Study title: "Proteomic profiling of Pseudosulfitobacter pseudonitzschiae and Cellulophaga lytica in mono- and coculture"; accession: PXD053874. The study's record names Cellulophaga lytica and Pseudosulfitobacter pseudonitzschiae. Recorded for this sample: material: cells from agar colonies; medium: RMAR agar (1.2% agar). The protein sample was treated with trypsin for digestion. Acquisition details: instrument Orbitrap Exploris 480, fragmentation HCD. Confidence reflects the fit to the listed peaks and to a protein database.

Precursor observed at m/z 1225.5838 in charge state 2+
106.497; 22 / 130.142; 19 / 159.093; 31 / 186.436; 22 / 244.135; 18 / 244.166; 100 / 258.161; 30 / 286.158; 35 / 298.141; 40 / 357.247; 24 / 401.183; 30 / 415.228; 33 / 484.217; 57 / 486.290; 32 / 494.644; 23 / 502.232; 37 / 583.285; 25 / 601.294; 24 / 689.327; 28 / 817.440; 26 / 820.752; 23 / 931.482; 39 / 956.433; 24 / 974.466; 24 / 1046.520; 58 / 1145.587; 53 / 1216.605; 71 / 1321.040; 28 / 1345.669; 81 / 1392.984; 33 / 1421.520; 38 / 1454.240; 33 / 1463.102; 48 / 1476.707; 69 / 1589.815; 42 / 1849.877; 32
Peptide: WVDTVMELMEAVDNW(ox)IELP(ox)K [0.80]; or WVDTVMELM(ox)EAVDNW(ox)IELPK [0.15]
Protein's organism: Cellulophaga lytica
Interpreted peaks (best match):
y6 817.440
y7 931.482
y8 1046.520
y9 1145.587
y11 1345.669
y12 1476.707
y15 1849.877
b2 286.158
b3 401.183
b4 502.232
b5 601.294
b8 974.466
b4-H2O 484.217
b5-H2O 583.285
a2 258.161
immonium W 159.093